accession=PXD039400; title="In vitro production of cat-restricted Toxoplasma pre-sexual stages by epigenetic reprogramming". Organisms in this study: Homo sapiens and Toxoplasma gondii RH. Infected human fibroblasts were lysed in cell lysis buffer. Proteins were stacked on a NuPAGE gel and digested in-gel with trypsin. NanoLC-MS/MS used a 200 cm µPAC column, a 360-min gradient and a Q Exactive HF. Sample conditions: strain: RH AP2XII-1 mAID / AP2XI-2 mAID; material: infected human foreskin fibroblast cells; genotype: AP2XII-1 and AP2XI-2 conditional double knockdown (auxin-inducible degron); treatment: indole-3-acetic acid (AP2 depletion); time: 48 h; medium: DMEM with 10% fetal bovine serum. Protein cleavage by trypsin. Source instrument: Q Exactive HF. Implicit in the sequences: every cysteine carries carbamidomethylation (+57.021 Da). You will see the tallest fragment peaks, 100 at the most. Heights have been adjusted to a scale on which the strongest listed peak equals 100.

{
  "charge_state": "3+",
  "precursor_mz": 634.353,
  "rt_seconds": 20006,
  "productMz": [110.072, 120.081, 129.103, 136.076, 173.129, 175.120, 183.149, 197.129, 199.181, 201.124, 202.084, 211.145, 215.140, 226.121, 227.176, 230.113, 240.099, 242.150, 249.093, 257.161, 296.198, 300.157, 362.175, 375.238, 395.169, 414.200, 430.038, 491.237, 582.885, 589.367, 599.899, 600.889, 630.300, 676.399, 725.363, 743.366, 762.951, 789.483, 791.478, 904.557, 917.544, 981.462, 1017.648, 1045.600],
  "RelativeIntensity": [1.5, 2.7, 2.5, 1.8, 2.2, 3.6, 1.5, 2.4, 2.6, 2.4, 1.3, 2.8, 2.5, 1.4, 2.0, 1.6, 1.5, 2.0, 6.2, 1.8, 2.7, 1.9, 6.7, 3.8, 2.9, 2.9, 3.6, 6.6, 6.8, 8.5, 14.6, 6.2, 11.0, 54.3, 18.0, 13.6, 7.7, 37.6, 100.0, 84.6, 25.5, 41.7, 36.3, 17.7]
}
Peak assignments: {"175.12": "y1+", "230.11": "b2+", "375.24": "y3+", "589.37": "y5+", "676.40": "y6+", "725.36": "b8-H2O+", "743.37": "b8+", "789.48": "y7+", "917.54": "y8+", "1045.60": "y9+"}
Proposed sequence: TQQGASGLIQQLSTLLSR
Estimated confidence: high
Formula: C80H141N25O28 | Calculated monoisotopic mass: 1900.0378 Da | Matched intensity: 33% | Cleavages seen: 9 of 17 | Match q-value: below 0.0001 | Observed mass: 1900.037 Da